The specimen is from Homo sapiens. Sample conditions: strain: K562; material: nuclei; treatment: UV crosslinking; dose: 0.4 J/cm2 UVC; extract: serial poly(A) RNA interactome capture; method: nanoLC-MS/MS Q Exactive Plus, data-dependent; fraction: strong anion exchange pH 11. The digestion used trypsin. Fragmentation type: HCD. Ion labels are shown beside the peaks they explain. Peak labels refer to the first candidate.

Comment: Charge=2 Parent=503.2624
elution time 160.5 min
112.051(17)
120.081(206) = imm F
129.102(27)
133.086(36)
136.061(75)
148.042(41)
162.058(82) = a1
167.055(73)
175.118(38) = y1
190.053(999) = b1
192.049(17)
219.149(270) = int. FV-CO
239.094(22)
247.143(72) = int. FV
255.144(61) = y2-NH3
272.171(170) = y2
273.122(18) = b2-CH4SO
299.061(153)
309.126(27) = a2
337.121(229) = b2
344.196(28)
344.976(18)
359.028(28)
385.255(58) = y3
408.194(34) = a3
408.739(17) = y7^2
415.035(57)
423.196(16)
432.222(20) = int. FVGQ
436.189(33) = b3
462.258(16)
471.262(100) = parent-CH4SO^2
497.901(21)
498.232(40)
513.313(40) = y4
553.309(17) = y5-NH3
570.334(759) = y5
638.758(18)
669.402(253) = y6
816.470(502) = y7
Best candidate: (ac)-M(ox)FVGQIPR (firm)
Modified residues: acetylation on the N-terminus and oxidation on M1
Precursor error: -1.1 ppm
Protein match: CUGBP Elav-like family member 2 (CELF2, O95319)
Taxon: Homo sapiens